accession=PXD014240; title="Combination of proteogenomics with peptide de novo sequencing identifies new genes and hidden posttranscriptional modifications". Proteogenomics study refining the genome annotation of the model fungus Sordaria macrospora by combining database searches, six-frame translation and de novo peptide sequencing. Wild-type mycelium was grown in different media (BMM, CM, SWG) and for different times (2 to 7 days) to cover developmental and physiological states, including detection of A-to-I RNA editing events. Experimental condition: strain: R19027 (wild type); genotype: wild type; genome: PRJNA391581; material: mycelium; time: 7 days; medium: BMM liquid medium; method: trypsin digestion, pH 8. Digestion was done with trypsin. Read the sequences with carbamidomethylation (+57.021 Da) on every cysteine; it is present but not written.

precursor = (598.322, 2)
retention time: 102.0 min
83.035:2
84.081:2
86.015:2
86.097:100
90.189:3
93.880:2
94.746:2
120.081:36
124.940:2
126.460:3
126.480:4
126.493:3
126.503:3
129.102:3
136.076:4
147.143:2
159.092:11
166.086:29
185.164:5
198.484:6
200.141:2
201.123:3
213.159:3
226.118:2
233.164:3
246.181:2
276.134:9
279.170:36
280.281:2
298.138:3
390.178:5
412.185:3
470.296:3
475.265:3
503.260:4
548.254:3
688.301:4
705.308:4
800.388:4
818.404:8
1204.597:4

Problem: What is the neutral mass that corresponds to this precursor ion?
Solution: Result 1194.629 Da; calc: (m/z − 1.00728) × 2.

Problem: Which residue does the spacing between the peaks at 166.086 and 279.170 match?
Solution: Subtraction gives 113.084, which matches the residue mass of leucine or isoleucine (L/I) (113.084).

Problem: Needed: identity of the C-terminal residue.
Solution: Phenylalanine, F.

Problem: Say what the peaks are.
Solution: 166.09 is y1+, 279.17 is y2+, 276.13 is b2+, 390.18 is b3+, 503.26 is b4+, 818.40 is b7+, 688.30 is b6-NH3+, 800.39 is b7-H2O+, 475.27 is a4+, 185.16 is int(LV-CO), 201.12 is int(SL), 213.16 is int(LV), 86.10 is immonium L/I, 120.08 is immonium F

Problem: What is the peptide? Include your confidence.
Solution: FQNIDSLVLF
Confidence in the match: 0.99

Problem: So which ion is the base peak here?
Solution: The peak at m/z 86.097 is immonium L/I: the immonium ion of leucine or isoleucine.

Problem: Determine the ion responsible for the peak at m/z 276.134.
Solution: The ion observed at m/z 276.134 is b2+. It represents the first 2 residues (FQ), charge 1+.